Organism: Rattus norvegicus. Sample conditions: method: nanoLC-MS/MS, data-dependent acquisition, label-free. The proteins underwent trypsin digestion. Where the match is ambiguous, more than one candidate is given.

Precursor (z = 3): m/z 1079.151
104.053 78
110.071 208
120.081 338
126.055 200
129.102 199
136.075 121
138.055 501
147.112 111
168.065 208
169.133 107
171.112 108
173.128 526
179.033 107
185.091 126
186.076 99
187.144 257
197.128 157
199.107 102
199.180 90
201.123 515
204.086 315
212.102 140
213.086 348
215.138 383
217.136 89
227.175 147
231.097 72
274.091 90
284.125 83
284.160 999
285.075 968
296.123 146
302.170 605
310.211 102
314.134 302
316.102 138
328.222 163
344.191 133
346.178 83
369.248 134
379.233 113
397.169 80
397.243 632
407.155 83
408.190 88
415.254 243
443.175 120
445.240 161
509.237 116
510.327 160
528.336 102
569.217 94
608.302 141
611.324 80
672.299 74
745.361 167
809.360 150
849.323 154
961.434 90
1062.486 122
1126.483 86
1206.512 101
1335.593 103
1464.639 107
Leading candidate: SLTLLMTPDTEGSFDVEC[+57.0215]LTTDHYTGGM[+15.9949]K (90%)
PTMs: carbamidomethylation on C18 and oxidation on M28 | Molecular formula: C137H215N33O51S3 | Share of listed intensity explained: 57% | Cleavages seen: 10 of 28 | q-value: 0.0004 | Protein match: Ceruloplasmin (Cp, P13635) | Location: 676-704 | Taxon: Rattus norvegicus | Neutral mass: 3234.431 Da
Matched peaks: b3-H2O at 284.16, b4-H2O at 397.24, b3 at 302.17, a2 at 173.13, b2 at 201.12, imm. F at 120.08, internal TPD at 314.13, b4 at 415.25, imm. H at 110.07, y1-H2O at 129.10, y7-CH4SO at 745.36, internal LTL at 328.22, y5-CH4SO at 445.24, b5-H2O at 510.33, y7 at 809.36, internal TPD-H2O at 296.12, y6-CH4SO at 608.30, y4-CH4SO at 344.19, y10-CH4SO at 1062.49, imm. Y at 136.08, internal PDTE at 443.18, y5 at 509.24, y1 at 147.11, y13-CH4SO at 1464.64, y12-CH4SO at 1335.59, internal LTL-H2O at 310.21, b5 at 528.34, y9-CH4SO at 961.43, y4 at 408.19, y10 at 1126.48, internal GSFD at 407.16, internal LMT at 346.18, imm. M at 104.05, y6 at 672.30